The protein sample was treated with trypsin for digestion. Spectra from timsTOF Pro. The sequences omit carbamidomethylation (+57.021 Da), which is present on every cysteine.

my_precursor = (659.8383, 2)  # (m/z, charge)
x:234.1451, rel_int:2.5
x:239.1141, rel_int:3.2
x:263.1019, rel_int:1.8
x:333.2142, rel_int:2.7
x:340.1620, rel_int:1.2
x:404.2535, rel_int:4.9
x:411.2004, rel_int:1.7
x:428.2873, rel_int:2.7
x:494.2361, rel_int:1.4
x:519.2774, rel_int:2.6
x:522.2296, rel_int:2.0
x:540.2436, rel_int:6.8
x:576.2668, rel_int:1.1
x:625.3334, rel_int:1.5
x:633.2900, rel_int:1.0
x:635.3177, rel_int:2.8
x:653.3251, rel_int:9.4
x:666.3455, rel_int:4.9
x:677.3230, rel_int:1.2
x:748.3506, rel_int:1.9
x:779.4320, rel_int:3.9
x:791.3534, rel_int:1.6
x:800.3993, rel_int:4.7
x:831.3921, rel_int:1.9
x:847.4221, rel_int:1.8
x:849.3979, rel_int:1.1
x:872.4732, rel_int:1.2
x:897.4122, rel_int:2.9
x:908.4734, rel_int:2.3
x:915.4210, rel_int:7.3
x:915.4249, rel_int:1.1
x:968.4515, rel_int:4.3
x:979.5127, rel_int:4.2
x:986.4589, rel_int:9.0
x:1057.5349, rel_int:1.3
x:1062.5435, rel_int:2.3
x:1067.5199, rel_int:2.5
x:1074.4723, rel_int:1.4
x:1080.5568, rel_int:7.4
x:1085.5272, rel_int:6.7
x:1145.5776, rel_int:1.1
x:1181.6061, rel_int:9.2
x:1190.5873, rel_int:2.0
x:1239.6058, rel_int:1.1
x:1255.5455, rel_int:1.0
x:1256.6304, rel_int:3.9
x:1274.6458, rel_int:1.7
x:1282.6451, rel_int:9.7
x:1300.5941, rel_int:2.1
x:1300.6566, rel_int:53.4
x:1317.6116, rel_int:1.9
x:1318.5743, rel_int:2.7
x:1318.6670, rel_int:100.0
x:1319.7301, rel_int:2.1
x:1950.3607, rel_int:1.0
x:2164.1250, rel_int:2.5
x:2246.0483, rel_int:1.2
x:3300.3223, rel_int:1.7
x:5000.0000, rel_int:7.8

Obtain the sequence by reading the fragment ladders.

The uncharged mass of the precursor at m/z 659.8383 (2+) is 1317.662 Da.

y ladder (C-terminus first), start = water + proton (19.018):
y2 234.1451: +215.1273 = perhaps K + S (order unknown)
y3 333.2142: +99.0691 = V
y4 404.2535: +71.0393 = A
y5 519.2774: +115.0239 = D
y6 666.3455: +147.0681 = F
y7 779.4320: +113.0865 = L/I
y8 908.4734: +129.0414 = E
y9 979.5127: +71.0393 = A
y10 1080.5568: +101.0441 = T
y11 1181.6061: +101.0493 = T
The last y ion falls 137.06 short of MH+, which corresponds to H

The b series goes from the N-terminus, and its starting value is a proton (1.007):
b2 239.1141: +238.1068 = perhaps H + T (order unknown)
b3 340.1620: +101.0479 = T
b4 411.2004: +71.0384 = A
b5 540.2436: +129.0432 = E
b6 653.3251: +113.0815 = L/I
b7 800.3993: +147.0742 = F
b8 915.4210: +115.0217 = D
b9 986.4589: +71.0379 = A
b10 1085.5272: +99.0683 = V
From the last b ion to the whole peptide (MH+ - H2O): 215.13 = perhaps K + S (order unknown)

Reading, N- to C-terminus: HTTAELFDAV(215.1273 Da) (unresolved stretches are given as masses). Each L may be isoleucine.

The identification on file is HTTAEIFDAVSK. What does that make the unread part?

215.1273: SK, 215.127 by calculation
The peptide's calculated mass is 1317.656 Da.

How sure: 99%
Fragment assignments: 234.1451 = y2+ +SK, 333.2142 = y3+ +V, 404.2535 = y4+ +A, 519.2774 = y5+ +D, 666.3455 = y6+ +F, 779.4320 = y7+ +I, 908.4734 = y8+ +E, 979.5127 = y9+ +A, 1080.5568 = y10+ +T, 1181.6061 = y11+ +T, 239.1141 = b2+ +HT, 340.1620 = b3+ +T, 411.2004 = b4+ +A, 540.2436 = b5+ +E, 653.3251 = b6+ +I, 800.3993 = b7+ +F, 915.4210 = b8+ +D, 986.4589 = b9+ +A, 1085.5272 = b10+ +V, 1062.5435 = y10-H2O+, 522.2296 = b5-H2O+, 635.3177 = b6-H2O+, 897.4122 = b8-H2O+, 968.4515 = b9-H2O+, 1067.5199 = b10-H2O+, 625.3334 = a6+, 1057.5349 = a10+, 1318.6670 = precursor+